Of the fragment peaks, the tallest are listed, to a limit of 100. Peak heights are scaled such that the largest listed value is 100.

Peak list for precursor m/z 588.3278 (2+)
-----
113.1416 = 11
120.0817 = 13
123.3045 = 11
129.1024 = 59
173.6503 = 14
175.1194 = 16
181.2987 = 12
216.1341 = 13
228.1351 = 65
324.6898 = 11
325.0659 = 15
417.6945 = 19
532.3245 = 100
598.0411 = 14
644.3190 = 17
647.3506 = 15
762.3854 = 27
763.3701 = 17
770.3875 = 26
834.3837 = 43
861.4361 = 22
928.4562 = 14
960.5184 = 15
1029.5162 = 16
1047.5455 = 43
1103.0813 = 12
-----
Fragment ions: 175.1194 is y1; 532.3245 is y4; 647.3506 is y5; 762.3854 is y6; 861.4361 is y7; 960.5184 is y8; 1047.5455 is y9; 216.1341 is b2; 644.3190 is b6; 1029.5162 is y9-H2O; 120.0817 is Imm-F
Interpretation: KSVVDDPFIR (90%)
Formula: C53H86N14O16
Bond coverage: 7 of 9
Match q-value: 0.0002
Protein match: Fumarate hydratase (CPZ25_001690, A0A4P9C461)
Observed mass: 1174.641 Da
Order not shown by the fragments: P7-I9

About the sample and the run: This one is from Eubacterium maltosivorans. Sample details: material: cells; medium: basal medium with 2.5 g/L peptone and 2.5 g/L yeast extract; time: late exponential phase. Digestion of the proteins employed trypsin. Fragmentation: HCD; instrument: Orbitrap Exploris 480.